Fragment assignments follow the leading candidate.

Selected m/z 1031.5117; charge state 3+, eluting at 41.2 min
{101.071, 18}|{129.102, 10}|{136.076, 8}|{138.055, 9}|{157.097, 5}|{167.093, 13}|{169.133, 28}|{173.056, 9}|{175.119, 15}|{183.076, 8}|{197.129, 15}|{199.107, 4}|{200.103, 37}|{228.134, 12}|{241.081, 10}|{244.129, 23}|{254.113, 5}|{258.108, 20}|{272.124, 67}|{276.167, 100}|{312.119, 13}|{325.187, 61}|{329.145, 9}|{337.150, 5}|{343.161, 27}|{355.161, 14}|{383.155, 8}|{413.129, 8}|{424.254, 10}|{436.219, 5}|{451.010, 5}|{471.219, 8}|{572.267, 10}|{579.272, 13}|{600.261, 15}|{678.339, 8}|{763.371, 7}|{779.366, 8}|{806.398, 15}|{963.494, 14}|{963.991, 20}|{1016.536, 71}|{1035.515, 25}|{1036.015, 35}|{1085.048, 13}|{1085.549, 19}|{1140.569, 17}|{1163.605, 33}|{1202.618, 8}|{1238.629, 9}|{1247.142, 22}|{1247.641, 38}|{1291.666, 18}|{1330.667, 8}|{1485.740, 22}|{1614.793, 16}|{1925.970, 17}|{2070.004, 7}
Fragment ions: [(175.119, "y1"), (276.167, "y2"), (579.272, "y5"), (678.339, "y6"), (806.398, "y8"), (1016.536, "y10"), (1163.605, "y11"), (1291.666, "y12"), (1485.740, "y13"), (1614.793, "y14"), (1925.970, "y17"), (963.494, "y17++"), (1035.515, "y19++"), (1085.048, "y20++"), (1247.142, "y23++"), (173.056, "b2"), (272.124, "b3"), (343.161, "b4"), (471.219, "b5"), (600.261, "b6"), (1140.569, "y21-NH3++"), (1238.629, "y23-NH3++"), (254.113, "b3-H2O"), (244.129, "a3"), (572.267, "a6"), (129.102, "int(GV-CO)"), (157.097, "int(GV)"), (169.133, "int(PV-CO)"), (197.129, "int(PV)"), (199.107, "int(PT)"), (200.103, "int(AQ)"), (228.134, "int(VQ)"), (258.108, "int(QE)"), (325.187, "int(PVQ)"), (329.145, "int(AQE)"), (337.150, "int(QEP-H2O)"), (355.161, "int(QEP)"), (424.254, "int(PVQV)"), (763.371, "int(PTIEH[Carbamidomethyl]Q)"), (101.071, "imm Q"), (963.991, "y17++ M+1"), (1036.015, "y19++ M+1"), (1085.549, "y20++ M+1"), (1247.641, "y23++ M+1")]
Best match: DGVAQEPVQVGSPTIEH[Carbamidomethyl]QFPLGAVTSDTR
Assignment confidence: highly likely, 85%
Monoisotopic mass: 3091.5211 Da
Error: -2.5 ppm
Matched intensity: 89%
Bonds covered: 18 of 28
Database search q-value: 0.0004
From protein: Alpha-1-B glycoprotein (A1BG, F6VJR6)
Protein's organism: Equus caballus
Observed mass: 3091.513 Da

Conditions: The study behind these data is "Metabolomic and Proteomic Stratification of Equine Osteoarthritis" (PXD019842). Organism(s): Equus caballus. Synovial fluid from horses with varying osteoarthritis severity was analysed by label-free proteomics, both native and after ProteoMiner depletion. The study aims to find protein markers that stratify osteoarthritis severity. Conditions of this sample: material: synovial fluid; extract: native (no depletion). Digestion of the proteins employed trypsin. Mass spectrometer used: Q Exactive.